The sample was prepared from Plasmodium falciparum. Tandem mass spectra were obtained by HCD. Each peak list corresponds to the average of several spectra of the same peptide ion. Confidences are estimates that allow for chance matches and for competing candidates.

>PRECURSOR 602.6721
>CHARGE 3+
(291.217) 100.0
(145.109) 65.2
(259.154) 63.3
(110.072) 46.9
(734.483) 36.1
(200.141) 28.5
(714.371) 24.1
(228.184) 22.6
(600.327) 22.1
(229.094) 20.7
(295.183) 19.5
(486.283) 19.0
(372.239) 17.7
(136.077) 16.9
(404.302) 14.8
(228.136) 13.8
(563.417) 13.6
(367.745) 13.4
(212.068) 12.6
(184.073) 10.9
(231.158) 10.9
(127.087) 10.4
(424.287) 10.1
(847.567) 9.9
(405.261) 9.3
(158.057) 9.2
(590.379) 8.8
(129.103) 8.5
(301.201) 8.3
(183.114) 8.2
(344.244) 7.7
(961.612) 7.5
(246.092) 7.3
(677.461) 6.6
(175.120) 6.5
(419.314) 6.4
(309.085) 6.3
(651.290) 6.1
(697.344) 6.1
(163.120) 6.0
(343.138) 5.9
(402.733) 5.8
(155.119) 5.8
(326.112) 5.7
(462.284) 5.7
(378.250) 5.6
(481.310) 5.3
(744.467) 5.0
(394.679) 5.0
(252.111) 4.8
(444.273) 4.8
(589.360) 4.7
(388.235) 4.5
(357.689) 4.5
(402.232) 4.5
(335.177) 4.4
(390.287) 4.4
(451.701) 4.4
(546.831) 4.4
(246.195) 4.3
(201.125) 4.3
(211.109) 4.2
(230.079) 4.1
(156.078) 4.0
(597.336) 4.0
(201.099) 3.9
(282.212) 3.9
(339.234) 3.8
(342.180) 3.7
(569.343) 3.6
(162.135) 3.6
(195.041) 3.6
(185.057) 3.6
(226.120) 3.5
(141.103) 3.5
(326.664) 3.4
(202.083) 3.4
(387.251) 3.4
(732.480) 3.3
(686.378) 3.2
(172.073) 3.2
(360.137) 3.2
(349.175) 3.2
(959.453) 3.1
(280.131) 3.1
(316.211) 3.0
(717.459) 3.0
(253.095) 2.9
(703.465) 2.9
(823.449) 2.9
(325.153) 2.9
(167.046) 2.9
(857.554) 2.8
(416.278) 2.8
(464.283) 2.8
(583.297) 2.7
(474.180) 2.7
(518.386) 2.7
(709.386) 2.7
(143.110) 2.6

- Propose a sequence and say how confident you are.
  [+144.1021]-NINNNMNIGNK[+144.1021]K[+144.1021]
Estimated probability: 99%
Runners-up: none

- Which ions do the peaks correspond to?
    145.109 whole tag
  172.073 int. GN
  200.141 int. IN-28
  201.099 int. NN-28
  228.136 int. IN
  229.094 int. NN
  231.158 a1
  246.092 int. NM
  259.154 b1
  282.212 y2(2+)
  291.217 y1
  339.234 y3(2+)
  342.180 int. INN
  343.138 int. NNN
  344.244 a2
  360.137 int. NNM
  367.745 y4(2+)
  372.239 b2
  387.251 int. NK[+144.1021]
  424.287 y5(2+)
  444.273 int. GNK[+144.1021]
  474.180 int. NNNM
  481.310 y6(2+)
  486.283 b3
  546.831 y7(2+)
  563.417 y2
  583.297 b4-17
  600.327 b4
  677.461 y3
  686.378 a5
  697.344 b5-17
  709.386 y10-17(2+)
  714.371 b5
  717.459 y4-17
  734.483 y4
  847.567 y5
  959.453 b7
  961.612 y6

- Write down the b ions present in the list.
  b1, b2, b3, b4, b5 and b7.

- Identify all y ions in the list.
  y1, y2, y3, y4, y5, y6 and y7.